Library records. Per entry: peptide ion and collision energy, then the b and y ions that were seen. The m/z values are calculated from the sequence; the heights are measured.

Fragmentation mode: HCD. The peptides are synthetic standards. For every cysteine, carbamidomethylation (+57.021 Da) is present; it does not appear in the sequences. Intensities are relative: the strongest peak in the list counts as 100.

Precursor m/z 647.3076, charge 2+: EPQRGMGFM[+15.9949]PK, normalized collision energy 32
147.113; 21 y1 | 244.166; 100 y2 | 391.201; 7 y3 | 534.260; 5 y9++ | 538.269; 5 y4 | 582.786; 35 y10++ | 756.346; 5 b7 | 783.353; 5 y7
903.414; 14 b8 | 1050.450; 23 b9

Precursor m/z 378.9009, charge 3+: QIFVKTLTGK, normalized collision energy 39
147.113; 71 y1 | 204.134; 100 y2 | 305.182; 99 y3 | 418.266; 33 y4 | 519.314; 47 y5 | 647.409; 33 y6 | 746.477; 5 y7

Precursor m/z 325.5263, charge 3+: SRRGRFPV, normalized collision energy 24
118.086; 6 y1 | 200.624; 23 b3++ | 215.139; 100 y2 | 307.186; 19 b5++ | 362.207; 13 y3 | 366.219; 21 y6++ | 380.720; 26 b6++ | 575.330; 20 y5

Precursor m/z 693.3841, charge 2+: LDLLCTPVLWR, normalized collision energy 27
175.119; 5 y1 | 229.118; 15 b2 | 335.705; 1 y5++ | 342.202; 56 b3 | 361.198; 11 y2 | 386.229; 1 y6++ | 455.286; 11 b4 | 466.245; 4 y7++
474.282; 7 y3 | 522.787; 3 y8++ | 573.351; 2 y4 | 579.329; 4 y9++ | 615.317; 4 b5 | 670.404; 59 y5 | 716.365; 3 b6 | 771.451; 44 y6
912.486; 2 b8 | 931.482; 100 y7 | 1025.570; 1 b9 | 1044.566; 29 y8 | 1157.650; 5 y9 | 1211.649; 1 b10 | 1272.677; 4 y10

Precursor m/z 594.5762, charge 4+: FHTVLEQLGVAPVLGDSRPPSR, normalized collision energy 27
175.119; 3 y1 | 350.198; 14 y6++ | 364.192; 7 b6++ | 394.219; 15 y11+++ | 417.898; 6 y12+++ | 428.222; 13 b7++ | 513.274; 8 b9++ | 562.809; 7 b10++
590.825; 100 y11++ | 626.344; 38 y12++ | 675.878; 14 y13++ | 699.390; 9 y6 | 704.389; 69 y14++ | 705.385; 31 b20+++ | 727.377; 9 b6 | 760.931; 25 y15++
855.436; 17 b7 | 1025.542; 13 b9

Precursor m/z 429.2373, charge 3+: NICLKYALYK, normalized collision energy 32
147.113; 100 y1 | 212.134; 3 y3++ | 228.134; 5 b2 | 310.176; 42 y2 | 393.231; 11 y6++ | 423.260; 20 y3 | 449.773; 7 y7++ | 494.297; 26 y4
529.789; 21 y8++ | 586.331; 4 y9++ | 657.361; 26 y5 | 785.456; 16 y6 | 898.540; 4 y7

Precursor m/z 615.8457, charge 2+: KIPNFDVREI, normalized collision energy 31
132.102; 5 y1 | 242.186; 6 b2 | 417.246; 4 y3 | 495.256; 47 y8++ | 516.314; 27 y4 | 631.341; 8 y5 | 778.409; 16 y6 | 892.452; 16 y7
989.505; 100 y8 | 1102.589; 3 y9

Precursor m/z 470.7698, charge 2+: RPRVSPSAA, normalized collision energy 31
161.092; 57 y2 | 254.161; 16 b2 | 298.685; 25 b5++ | 345.177; 39 y4 | 347.211; 8 b6++ | 390.727; 61 b7++ | 410.262; 7 b3 | 426.246; 69 b8++
432.209; 12 y5 | 687.378; 10 y7 | 780.448; 7 b7 | 784.431; 100 y8 | 851.485; 6 b8

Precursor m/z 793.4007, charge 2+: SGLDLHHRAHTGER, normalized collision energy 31
175.119; 23 y1 | 361.183; 3 y3 | 462.231; 4 y4 | 550.776; 6 y9++ | 599.290; 6 y5 | 607.318; 100 y10++ | 623.315; 5 b6 | 664.832; 3 y11++
670.327; 8 y6 | 706.345; 7 b13++ | 760.374; 3 b7 | 916.475; 3 b8 | 963.487; 2 y8 | 1411.682; 10 b13

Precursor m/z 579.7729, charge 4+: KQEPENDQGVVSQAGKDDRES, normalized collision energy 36
106.050; 4 y1 | 242.132; 1 b4++ | 257.161; 13 b2 | 306.653; 3 b5++ | 363.674; 3 b6++ | 364.835; 1 y10+++ | 375.175; 1 y6++ | 386.203; 61 b3
391.194; 11 y3 | 397.858; 1 y11+++ | 403.686; 5 y7++ | 421.188; 12 b7++ | 430.881; 1 y12+++ | 439.204; 10 y8++ | 483.256; 6 b4 | 485.217; 2 b8++
492.574; 1 y14+++ | 503.233; 12 y9++ | 506.221; 20 y4 | 513.728; 6 b9++ | 546.749; 71 y10++ | 563.262; 1 b10++ | 596.284; 100 y11++ | 612.299; 19 b5
612.796; 1 b11++ | 621.247; 11 y5 | 644.296; 5 y18+++ | 645.818; 17 y12++ | 656.312; 1 b12++ | 674.329; 68 y13++ | 726.342; 8 b6 | 738.358; 7 y14++
749.342; 4 y6 | 795.871; 4 y15++ | 806.364; 19 y7 | 841.369; 10 b7 | 852.893; 2 y16++ | 877.401; 17 y8 | 917.414; 1 y17++ | 969.427; 1 b8
1005.460; 4 y9 | 1026.449; 4 b9 | 1092.492; 8 y10 | 1094.491; 1 y20++

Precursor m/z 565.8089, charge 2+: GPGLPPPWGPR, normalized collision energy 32
155.081; 6 b2 | 175.119; 1 y1 | 212.103; 27 b3 | 272.172; 1 y2 | 306.666; 3 y5++ | 325.187; 8 b4 | 329.193; 1 y3 | 355.193; 12 y6++
403.719; 20 y7++ | 422.240; 1 b5 | 515.273; 1 y4 | 612.325; 6 y5 | 709.378; 12 y6 | 806.431; 100 y7 | 976.536; 3 y9

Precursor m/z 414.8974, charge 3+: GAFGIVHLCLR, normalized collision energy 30
129.066; 22 b2 | 175.119; 12 y1 | 276.134; 1 b3 | 288.203; 6 y2 | 333.156; 1 b4 | 349.692; 99 y5++ | 399.226; 55 y6++ | 448.234; 31 y3
455.768; 11 y7++ | 484.279; 94 y8++ | 557.813; 37 y9++ | 561.318; 80 y4 | 698.377; 100 y5 | 797.445; 43 y6 | 910.529; 3 y7 | 967.551; 5 y8

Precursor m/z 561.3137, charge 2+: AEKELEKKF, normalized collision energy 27
166.086; 5 y1 | 201.087; 10 b2 | 294.181; 25 y2 | 329.182; 6 b3 | 422.276; 15 y3 | 458.225; 14 b4 | 461.274; 60 y7++ | 478.774; 100 b8++
525.795; 13 y8++ | 551.319; 8 y4 | 571.309; 8 b5 | 664.403; 12 y5 | 700.351; 20 b6 | 793.445; 25 y6 | 828.446; 21 b7 | 921.540; 18 y7
956.541; 6 b8